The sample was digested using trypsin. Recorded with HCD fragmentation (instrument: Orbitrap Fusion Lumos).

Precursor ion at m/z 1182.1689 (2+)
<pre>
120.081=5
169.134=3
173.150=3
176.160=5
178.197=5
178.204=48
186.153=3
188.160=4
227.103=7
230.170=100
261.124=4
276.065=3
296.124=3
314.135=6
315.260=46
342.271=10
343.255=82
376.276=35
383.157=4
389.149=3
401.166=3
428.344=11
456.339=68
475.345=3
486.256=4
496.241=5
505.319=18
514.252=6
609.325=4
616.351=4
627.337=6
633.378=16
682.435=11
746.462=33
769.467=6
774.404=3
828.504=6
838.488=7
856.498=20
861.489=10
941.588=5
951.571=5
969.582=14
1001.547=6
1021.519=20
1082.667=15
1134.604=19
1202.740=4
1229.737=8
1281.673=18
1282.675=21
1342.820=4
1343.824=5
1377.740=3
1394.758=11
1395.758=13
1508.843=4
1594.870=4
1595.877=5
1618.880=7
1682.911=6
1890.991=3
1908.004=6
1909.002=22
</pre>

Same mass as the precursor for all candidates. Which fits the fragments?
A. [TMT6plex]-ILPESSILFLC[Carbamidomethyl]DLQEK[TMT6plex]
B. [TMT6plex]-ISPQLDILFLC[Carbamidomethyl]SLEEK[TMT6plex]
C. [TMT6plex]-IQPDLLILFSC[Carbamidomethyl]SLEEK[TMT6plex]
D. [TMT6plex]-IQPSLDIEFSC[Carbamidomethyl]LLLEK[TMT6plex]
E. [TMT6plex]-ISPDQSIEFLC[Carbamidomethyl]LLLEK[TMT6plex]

A. Matched b and y ions: 20 for A, 4 for B, 3 for C, 4 for D and 4 for E.

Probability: 99%
Assignments: y1 +K[TMT6plex] = 376.276, y2 +E = 505.319, y3 +Q = 633.378, y4 +L = 746.462, y5 +D = 861.489, y6 +C[Carbamidomethyl] = 1021.519, y7 +L = 1134.604, y8 +F = 1281.673, y9 +L = 1394.758, y11 +SI = 1594.870, y14 +PES = 1908.004, b1 +[TMT6plex]-I = 343.255, b2 +L = 456.339, b4 +PE = 682.435, b5 +S = 769.467, b6 +S = 856.498, b7 +I = 969.582, b8 +L = 1082.667, b9 +F = 1229.737, b10 +L = 1342.820, y3-17 = 616.351, y9-17 = 1377.740, y14-17 = 1890.991, b6-18 = 838.488, b7-18 = 951.571, a1 = 315.260, a2 = 428.344, a6 = 828.504, a7 = 941.588, int PE = 227.103, int C[Carbamidomethyl]D = 276.065, int PES-18 = 296.124, int PES = 314.135, int LC[Carbamidomethyl]D = 389.149, int PESS = 401.166, int PESSI = 514.252, int PESSIL = 627.337, immonium F = 120.081, tag ion = 230.170, y8 13C = 1282.675, b10 13C = 1343.824, y9 13C = 1395.758, y11 13C = 1595.877